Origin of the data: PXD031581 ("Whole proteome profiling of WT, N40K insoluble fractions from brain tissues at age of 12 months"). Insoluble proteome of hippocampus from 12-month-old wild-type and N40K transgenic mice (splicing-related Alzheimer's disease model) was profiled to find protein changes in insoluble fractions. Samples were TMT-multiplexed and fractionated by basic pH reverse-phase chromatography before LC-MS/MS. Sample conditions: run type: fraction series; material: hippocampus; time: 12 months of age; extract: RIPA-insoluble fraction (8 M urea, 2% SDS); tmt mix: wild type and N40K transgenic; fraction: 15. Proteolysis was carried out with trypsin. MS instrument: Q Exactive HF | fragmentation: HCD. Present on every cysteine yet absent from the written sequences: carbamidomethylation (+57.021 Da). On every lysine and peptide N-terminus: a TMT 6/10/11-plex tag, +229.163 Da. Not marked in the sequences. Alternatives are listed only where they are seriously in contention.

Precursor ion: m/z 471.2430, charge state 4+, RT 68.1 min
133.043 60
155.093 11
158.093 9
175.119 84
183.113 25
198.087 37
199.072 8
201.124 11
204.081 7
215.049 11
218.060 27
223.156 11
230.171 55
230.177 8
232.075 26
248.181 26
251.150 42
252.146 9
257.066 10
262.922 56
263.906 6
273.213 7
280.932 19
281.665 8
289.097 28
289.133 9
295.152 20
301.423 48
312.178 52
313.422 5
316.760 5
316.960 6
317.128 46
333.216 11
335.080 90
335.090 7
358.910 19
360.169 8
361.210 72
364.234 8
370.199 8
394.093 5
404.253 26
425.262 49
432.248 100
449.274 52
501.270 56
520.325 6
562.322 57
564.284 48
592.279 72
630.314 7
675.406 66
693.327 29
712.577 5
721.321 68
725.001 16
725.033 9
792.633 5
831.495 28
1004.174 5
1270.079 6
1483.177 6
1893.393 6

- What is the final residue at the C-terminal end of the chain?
  Arginine (R)

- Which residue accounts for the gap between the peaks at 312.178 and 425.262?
  Observed 113.084, residue mass 113.084, matched to leucine or isoleucine (L/I).

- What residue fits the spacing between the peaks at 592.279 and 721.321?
  The step is 129.042; glutamate (E) has residue mass 129.043 and matches it.

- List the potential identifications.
  MACEVACGVLHLHR (confidence 0.99)

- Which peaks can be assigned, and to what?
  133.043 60 imm. C(cam)
155.093 11 unknown
158.093 9 y1-NH3+
175.119 84 y1+
183.113 25 unknown
198.087 37 unknown
199.072 8 unknown
201.124 11 unknown
204.081 7 internal AC-CO
215.049 11 unknown
218.060 27 internal CG
223.156 11 internal LH-CO
230.171 55 cleaved tag
230.177 8 unknown
232.075 26 internal AC
248.181 26 unknown
251.150 42 internal LH
252.146 9 unknown
257.066 10 unknown
262.922 56 unknown
263.906 6 unknown
273.213 7 unknown
280.932 19 unknown
281.665 8 y4++
289.097 28 internal ACG
289.133 9 unknown
295.152 20 y2-NH3+
301.423 48 unknown
312.178 52 y2+
313.422 5 unknown
316.760 5 unknown
316.960 6 unknown
317.128 46 internal CGV
333.216 11 a1+
335.080 90 unknown
335.090 7 unknown
358.910 19 unknown
360.169 8 unknown
361.210 72 b1+
364.234 8 internal LHL
370.199 8 unknown
394.093 5 unknown
404.253 26 a2+
425.262 49 y3+
432.248 100 b2+
449.274 52 unknown
501.270 56 unknown
520.325 6 unknown
562.322 57 y4+
564.284 48 a3+
592.279 72 b3+
630.314 7 unknown
675.406 66 y5+
693.327 29 a4+
712.577 5 unknown
721.321 68 b4+
725.001 16 unknown
725.033 9 unknown
792.633 5 unknown
831.495 28 y7+
1004.174 5 unknown
1270.079 6 unknown
1483.177 6 unknown
1893.393 6 unknown

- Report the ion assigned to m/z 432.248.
  m/z 432.248 is labelled b2+, which refers to the first 2 residues (MA), charge 1+.